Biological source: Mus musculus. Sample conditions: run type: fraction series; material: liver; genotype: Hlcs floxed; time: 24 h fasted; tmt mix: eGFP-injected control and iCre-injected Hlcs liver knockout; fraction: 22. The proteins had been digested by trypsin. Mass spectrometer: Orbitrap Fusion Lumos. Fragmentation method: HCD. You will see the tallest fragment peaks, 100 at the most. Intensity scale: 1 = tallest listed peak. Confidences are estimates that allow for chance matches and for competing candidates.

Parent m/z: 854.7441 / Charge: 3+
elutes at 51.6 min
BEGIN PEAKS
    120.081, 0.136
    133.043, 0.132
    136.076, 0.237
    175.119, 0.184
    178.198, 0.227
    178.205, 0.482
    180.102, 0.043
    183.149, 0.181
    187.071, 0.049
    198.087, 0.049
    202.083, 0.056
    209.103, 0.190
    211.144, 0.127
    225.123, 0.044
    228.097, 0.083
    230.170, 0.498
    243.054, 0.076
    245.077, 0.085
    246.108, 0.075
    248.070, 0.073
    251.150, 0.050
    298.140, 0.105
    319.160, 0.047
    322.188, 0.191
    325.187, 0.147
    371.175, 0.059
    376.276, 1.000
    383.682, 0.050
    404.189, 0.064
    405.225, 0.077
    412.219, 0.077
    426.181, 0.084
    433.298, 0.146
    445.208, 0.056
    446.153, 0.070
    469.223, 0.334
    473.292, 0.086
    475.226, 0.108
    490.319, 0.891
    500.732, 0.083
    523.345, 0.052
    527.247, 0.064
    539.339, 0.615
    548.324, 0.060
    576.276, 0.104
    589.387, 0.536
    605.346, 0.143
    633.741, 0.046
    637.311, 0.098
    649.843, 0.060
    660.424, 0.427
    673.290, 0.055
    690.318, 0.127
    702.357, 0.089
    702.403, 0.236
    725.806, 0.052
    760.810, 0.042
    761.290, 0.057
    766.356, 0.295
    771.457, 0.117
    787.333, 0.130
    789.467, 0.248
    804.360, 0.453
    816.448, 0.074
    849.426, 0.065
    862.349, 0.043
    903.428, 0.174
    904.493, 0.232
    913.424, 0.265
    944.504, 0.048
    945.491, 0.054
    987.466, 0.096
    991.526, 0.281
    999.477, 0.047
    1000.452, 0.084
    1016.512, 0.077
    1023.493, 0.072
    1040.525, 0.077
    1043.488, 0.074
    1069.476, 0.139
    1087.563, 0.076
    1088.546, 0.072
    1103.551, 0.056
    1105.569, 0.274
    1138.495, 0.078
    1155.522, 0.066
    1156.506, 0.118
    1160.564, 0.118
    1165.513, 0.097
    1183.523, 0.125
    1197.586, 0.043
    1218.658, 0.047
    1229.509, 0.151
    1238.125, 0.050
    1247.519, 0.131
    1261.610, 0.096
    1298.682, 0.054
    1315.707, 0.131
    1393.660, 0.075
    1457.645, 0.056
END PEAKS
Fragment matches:
y1 +K(tmt): 376.276
y2 +N: 490.319
y3 +V: 589.387
y4 +A: 660.424
y5 +E: 789.467
y6 +D: 904.493
y7 +S: 991.526
y8 +N: 1105.569
y9 +L: 1218.658
y10 +P: 1315.707
b2 +AH: 209.103
b3 +I: 322.188
b4 +M(ox): 469.223
b6 +PA: 637.311
b6²⁺: 319.160
b7 +E: 766.356
b7²⁺: 383.682
b8 +F: 913.424
b9 +S: 1000.452
b9²⁺: 500.732
b11 +SC(cam): 1247.519
b13 +PL: 1457.645
y2-NH3: 473.292
y5-H2O: 771.457
y8-H2O: 1087.563
y8-NH3: 1088.546
y10-NH3: 1298.682
y10-NH3²⁺: 649.843
b4-CH4SO: 405.225
b7-CH4SO: 702.357
b8-CH4SO: 849.426
b10-CH4SO: 1023.493
b10-H2O: 1069.476
b11-CH4SO: 1183.523
b11-H2O: 1229.509
b13-CH4SO: 1393.660
int PL-CO: 183.149
int NS: 202.083
int PL: 211.144
int DE: 245.077
int SC(cam): 248.070
int HI: 251.150
int PAE: 298.140
int PLN: 325.187
int C(cam)PL: 371.175
int PLNS: 412.219
int PAEF: 445.208
int NSDE: 446.153
int PLNSD: 527.247
imm F: 120.081
imm C(cam): 133.043
intact tag: 230.170
Hits:
1. AHIM(ox)PAEFSSC(cam)PLNSDEAVNK(tmt) (confidence 99%)
Elemental formula: C106[13C]4H173N28[15N]O37S2
Intensity explained: 62%
Bonds covered: 17 of 20
Precursor neutral mass: 2561.210 Da
Residues the ladder does not order: A1-H2, P5-A6, S10-C11